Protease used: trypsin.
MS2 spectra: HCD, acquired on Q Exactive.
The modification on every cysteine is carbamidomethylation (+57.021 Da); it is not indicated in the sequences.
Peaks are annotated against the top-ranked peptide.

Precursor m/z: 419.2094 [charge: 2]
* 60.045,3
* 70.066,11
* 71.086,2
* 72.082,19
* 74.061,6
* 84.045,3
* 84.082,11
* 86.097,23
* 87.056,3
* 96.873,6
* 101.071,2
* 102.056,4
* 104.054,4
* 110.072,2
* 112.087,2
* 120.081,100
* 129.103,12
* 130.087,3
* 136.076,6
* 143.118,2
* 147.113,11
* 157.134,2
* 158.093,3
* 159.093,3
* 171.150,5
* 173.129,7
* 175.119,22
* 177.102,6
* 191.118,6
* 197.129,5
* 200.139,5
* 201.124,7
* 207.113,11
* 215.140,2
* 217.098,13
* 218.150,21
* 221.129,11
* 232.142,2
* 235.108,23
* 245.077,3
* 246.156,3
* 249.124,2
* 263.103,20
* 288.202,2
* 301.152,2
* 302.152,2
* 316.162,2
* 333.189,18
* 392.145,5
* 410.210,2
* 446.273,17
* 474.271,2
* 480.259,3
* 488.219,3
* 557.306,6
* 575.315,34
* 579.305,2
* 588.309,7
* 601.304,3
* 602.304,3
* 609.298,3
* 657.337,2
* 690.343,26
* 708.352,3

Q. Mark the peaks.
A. y1 +R (175.119) | y2 +A (246.156) | y3 +S (333.189) | y4 +L (446.273) | y5 +E (575.315) | y6 +D (690.343) | b2 +FD (263.103) | b3 +E (392.145) | y1-NH3 (158.093) | y3-NH3 (316.162) | y5-H2O (557.306) | a2 (235.108) | internal LS-CO (173.129) | internal LS (201.124) | internal DE (245.077) | immonium S (60.045) | immonium E-H2O (84.045) | immonium L/I (86.097) | immonium E (102.056) | immonium R-NH3 (112.087) | immonium F (120.081)

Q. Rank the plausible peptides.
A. FDELSAR 99%

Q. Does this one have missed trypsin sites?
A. No missed cleavages.

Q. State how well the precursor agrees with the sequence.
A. The deviation from the calculated m/z of 419.2087 is +1.7 ppm.

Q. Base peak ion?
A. The signal at m/z 120.081 corresponds to immonium F, namely the immonium ion of phenylalanine.

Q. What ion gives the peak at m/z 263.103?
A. What appears at m/z 263.103 is b2, namely the first 2 residues (FD), charge 1+.